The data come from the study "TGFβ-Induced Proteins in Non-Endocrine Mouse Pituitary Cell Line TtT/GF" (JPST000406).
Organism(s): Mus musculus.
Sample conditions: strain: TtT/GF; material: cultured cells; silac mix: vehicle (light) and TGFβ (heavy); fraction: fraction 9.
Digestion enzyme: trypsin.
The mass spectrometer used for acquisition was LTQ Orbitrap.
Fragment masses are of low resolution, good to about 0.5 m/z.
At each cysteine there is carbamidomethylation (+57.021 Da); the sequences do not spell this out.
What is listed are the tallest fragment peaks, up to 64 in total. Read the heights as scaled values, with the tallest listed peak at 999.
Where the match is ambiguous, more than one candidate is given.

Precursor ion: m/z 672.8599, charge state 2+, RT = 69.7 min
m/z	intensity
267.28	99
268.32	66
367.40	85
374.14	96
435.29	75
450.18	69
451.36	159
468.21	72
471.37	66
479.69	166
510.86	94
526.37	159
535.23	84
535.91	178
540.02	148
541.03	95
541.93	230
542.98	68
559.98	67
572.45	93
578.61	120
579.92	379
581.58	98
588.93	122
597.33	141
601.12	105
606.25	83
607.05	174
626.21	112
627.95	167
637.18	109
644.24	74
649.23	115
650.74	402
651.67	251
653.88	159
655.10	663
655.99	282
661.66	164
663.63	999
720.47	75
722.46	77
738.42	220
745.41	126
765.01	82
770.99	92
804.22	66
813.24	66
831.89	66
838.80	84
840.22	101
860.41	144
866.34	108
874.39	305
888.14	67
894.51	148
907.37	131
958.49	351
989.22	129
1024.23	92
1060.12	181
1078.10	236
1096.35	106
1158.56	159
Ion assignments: 267.28 = y2, 451.36 = y4, 738.42 = y7, 1158.56 = y11, 435.29 = b4, 535.91 = b5, 607.05 = b6, 649.23 = y6-18, 989.22 = b10-18, 579.92 = y11(2+) or y5, 663.63 = p-18(2+)
Peptide matches:
  SVFTTAASELANK[Label:13C(6)] (confidence 0.98)
Modifications: a heavy SILAC label on K13; Monoisotopic mass: 1343.7028 Da; Precursor error: +1.8 ppm; Matched intensity: 27%; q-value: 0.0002; Protein: E3 SUMO-protein ligase RanBP2 (Ranbp2, Q9ERU9); Position in protein: 1134-1146; Species: Mus musculus; Precursor neutral mass: 1343.705 Da